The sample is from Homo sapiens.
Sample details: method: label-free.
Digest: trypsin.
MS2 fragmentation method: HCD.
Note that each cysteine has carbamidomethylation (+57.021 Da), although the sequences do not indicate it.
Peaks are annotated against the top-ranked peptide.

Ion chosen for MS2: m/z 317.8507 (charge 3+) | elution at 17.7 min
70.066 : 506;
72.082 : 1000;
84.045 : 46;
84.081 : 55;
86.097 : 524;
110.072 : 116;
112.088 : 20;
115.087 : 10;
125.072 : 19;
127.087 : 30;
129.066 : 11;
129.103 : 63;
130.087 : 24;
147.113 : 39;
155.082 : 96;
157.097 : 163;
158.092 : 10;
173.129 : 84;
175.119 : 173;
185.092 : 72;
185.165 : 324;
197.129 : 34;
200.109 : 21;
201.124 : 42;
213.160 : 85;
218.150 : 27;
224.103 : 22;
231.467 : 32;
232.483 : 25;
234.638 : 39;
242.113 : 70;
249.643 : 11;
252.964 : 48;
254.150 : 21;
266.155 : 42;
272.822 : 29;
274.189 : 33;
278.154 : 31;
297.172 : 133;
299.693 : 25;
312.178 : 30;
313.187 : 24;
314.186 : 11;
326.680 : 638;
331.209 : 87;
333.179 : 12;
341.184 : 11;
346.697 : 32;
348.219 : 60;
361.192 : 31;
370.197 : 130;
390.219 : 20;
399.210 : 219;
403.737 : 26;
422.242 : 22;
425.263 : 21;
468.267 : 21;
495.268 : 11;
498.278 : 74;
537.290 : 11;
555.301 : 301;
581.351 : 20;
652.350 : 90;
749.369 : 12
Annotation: y1 = 175.119; y2 = 312.178; y3 = 399.210; y3^2 = 200.109; y4 = 498.278; y4^2 = 249.643; y5 = 555.301; y5^2 = 278.154; y6 = 652.350; y6^2 = 326.680; y7^2 = 370.197; b2 = 213.160; y1-17 = 158.092; y5-18 = 537.290; y7-18^2 = 361.192; a2 = 185.165; int. PG-28 = 127.087; int. GV-28 = 129.103; int. PG = 155.082; int. GV = 157.097; int. LS-28 = 173.129; int. SP = 185.092; int. LS = 201.124; int. SPG-18 = 224.103; int. SPG = 242.113; int. PGV = 254.150; int. SPGV = 341.184; imm. P = 70.066; imm. V = 72.082; imm. L/I = 86.097; imm. H = 110.072; imm. R-17 = 112.088
First choice: VLSPGVSHR 0.99
Mods: none
Elemental formula: C41H70N14O12
Calculated mass: 950.5298 Da
Intensity explained: 83%
Cleavages seen: 7 of 8
Protein's organism: Homo sapiens
Residues the ladder does not order: V1-L2